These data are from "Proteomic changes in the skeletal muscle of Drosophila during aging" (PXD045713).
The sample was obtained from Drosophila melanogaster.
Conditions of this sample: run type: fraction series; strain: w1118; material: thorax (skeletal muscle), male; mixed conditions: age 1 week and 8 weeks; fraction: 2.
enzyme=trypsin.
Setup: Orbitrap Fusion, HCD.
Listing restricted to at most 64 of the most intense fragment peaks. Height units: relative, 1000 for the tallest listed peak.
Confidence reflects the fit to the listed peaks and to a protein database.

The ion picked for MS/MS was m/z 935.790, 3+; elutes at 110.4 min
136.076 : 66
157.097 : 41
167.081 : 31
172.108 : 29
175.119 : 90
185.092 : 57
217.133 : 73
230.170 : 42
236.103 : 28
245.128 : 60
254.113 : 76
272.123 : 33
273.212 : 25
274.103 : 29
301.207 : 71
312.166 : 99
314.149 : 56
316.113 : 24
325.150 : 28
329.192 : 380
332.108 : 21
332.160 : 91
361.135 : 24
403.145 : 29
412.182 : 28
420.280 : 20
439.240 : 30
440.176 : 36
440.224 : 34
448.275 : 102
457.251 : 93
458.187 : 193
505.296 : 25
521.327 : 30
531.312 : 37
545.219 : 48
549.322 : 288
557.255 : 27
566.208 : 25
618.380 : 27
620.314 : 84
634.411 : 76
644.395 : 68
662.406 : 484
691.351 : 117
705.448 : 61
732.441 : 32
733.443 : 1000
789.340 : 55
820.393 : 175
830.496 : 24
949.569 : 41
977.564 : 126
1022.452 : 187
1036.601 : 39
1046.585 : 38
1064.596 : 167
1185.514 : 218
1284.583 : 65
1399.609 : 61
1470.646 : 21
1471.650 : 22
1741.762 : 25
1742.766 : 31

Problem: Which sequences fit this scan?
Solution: [+229.1629]-AFTLAPFSPSSADVYSDEAYQPGR [secure]

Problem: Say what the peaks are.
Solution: imm Y (136.076); int(SP-CO) (157.097); int(SP-H2O) (167.081); y1 (175.119); int(SP) (185.092); int(PF-CO) (217.133); whole tag (230.170); int(PF) (245.128); int(SPS-H2O) (254.113); int(SPS) (272.123); a1 (273.212); int(SAD) (274.103); b1 (301.207); y3-NH3 (312.166); int(PFS-H2O) (314.149); int(DEA) (316.113); y3 (329.192); int(SDE) (332.108); int(PFS) (332.160); int(SSAD) (361.135); int(SDEA) (403.145); a2 (420.280); y4-H2O (439.240); y4-NH3 (440.224); b2 (448.275); y4 (457.251); int(PSSAD) (458.187); a3 (521.327); b3-H2O (531.312); b3 (549.322); int(PSSADV) (557.255); y5 (620.314); a4 (634.411); b4-H2O (644.395); b4 (662.406); y6 (691.351); a5 (705.448); b5 (733.443); y7 (820.393); b6 (830.496); a7 (949.569); b7 (977.564); y9 (1022.452); a8 (1036.601); b8-H2O (1046.585); b8 (1064.596); y10 (1185.514); y11 (1284.583); y12 (1399.609); y13 (1470.646); y13 M+1 (1471.650); y16 (1741.762); y16 M+1 (1742.766)

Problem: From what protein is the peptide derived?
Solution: OCIA domain-containing protein 1 (asrij, Q9W1X9), residues 134 to 157.

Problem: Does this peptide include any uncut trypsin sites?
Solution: None.

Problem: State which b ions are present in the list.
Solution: b1, b2, b3, b4, b5, b6, b7 and b8.

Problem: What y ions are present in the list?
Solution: y1, y3, y4, y5, y6, y7, y9, y10, y11, y12, y13 and y16.